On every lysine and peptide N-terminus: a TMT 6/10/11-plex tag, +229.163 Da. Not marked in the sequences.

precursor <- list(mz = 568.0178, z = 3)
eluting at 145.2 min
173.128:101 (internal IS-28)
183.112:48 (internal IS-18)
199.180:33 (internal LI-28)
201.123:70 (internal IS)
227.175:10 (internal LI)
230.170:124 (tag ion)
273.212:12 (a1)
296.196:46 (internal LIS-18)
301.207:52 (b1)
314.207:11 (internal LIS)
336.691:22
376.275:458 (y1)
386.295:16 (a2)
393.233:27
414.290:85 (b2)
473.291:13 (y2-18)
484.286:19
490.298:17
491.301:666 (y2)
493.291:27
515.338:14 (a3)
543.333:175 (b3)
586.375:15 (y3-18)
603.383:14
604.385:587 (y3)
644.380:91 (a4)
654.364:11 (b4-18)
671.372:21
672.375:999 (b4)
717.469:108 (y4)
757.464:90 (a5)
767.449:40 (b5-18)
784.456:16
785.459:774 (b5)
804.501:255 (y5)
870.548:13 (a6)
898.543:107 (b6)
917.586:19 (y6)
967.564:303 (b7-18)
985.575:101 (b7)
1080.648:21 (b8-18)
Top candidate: AIEELISLLDK
Reliability: firm
Precursor error: -0.8 ppm; Intensity explained: 97%; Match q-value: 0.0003; Source protein: Mitochondrial proton/calcium exchanger protein (Letm1, P91927); Protein's organism: Drosophila melanogaster; Neutral mass: 1701.032 Da; Residues the ladder does not order: none

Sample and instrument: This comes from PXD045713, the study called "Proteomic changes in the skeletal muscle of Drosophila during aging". Derived from Drosophila melanogaster. Recorded for this sample: run type: fraction series; strain: w1118; material: thorax (skeletal muscle), male; mixed conditions: age 1 week and 8 weeks; fraction: 4. The protein sample was treated with trypsin for digestion. Mass spectrometer Orbitrap Fusion, fragmentation HCD.